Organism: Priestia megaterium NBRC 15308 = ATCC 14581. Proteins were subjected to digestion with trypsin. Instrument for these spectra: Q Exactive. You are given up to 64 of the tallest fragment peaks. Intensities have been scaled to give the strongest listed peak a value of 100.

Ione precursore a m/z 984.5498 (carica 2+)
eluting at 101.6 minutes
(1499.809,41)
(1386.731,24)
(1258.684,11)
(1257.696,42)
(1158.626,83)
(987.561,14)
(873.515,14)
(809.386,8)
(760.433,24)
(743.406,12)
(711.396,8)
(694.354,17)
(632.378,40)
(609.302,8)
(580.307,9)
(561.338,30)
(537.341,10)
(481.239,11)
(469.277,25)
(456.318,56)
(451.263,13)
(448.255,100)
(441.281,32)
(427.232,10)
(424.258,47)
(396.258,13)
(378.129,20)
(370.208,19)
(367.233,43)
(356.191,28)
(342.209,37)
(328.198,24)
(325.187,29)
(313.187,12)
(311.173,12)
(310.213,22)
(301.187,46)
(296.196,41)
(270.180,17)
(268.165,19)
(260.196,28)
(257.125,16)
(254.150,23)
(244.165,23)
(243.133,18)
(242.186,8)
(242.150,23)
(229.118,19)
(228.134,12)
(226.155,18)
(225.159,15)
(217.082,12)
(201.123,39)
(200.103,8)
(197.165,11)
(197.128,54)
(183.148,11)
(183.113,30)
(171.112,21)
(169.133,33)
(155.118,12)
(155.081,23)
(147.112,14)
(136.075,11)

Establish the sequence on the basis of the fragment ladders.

The neutral mass is 1967.085 Da for the 2+ precursor at m/z 984.5498.

y ions read from the C-terminal end; the starting point is water plus a proton (19.018):
y1 147.112: +128.094 = K
y2 244.165: +97.053 = P
y3 301.187: +57.022 = G
y4 448.255: +147.068 = F
y5 561.338: +113.083 = L/I
y6 632.378: +71.040 = A
y7 760.433: +128.055 = Q
y8 873.515: +113.082 = L/I
y9 987.561: +114.046 = N
y11 1158.626: +171.065 = a mass that would fit G + N
y12 1257.696: +99.070 = V
y13 1386.731: +129.035 = E
y14 1499.809: +113.078 = L/I
How far from the last y ion to MH+? 468.28 = a gap, not read here

b series from the N-terminal end, starting value H+ (1.007):
b2 171.112: +170.105 = a mass that would fit A + V, or G + L/I
b3 242.150: +71.038 = A
b4 313.187: +71.037 = A
b5 370.208: +57.021 = G
b6 469.277: +99.069 = V
b8 711.396: +242.119 = a mass that would fit E + L/I, or K + N, or N + Q

These steps get as far as [170.105 Da]AAGVLEV[171.065 Da]NLQALFGPK, leaving the gaps open. Mass does not tell L from I, so L stands for either.

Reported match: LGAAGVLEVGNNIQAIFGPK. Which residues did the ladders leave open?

LG weighs 170.106, for the gap of 170.105.
GN weighs 171.064, for the gap of 171.065.
The whole peptide comes to 1967.084 Da, against 1967.085 measured.

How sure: 99%
Identified fragments: {"y1": 147.112, "int(GP)": 155.081, "b2": 171.112, "int(QA)": 200.103, "int(EV-CO)": 201.123, "y2-H2O": 226.155, "int(NI)": 228.134, "int(EV)": 229.118, "b3": 242.150, "int(LE)": 243.133, "y2": 244.165, "int(GAAG)": 257.125, "int(GVL)": 270.180, "y3": 301.187, "b4": 313.187, "int(NIQ)": 356.191, "b5": 370.208, "int(NIQA)": 427.232, "a6": 441.281, "y4": 448.255, "b6-H2O": 451.263, "b6": 469.277, "y5": 561.338, "y6": 632.378, "b8": 711.396, "y7-NH3": 743.406, "y7": 760.433, "y8": 873.515, "y9": 987.561, "y11": 1158.626, "y12": 1257.696, "y13": 1386.731, "y14": 1499.809}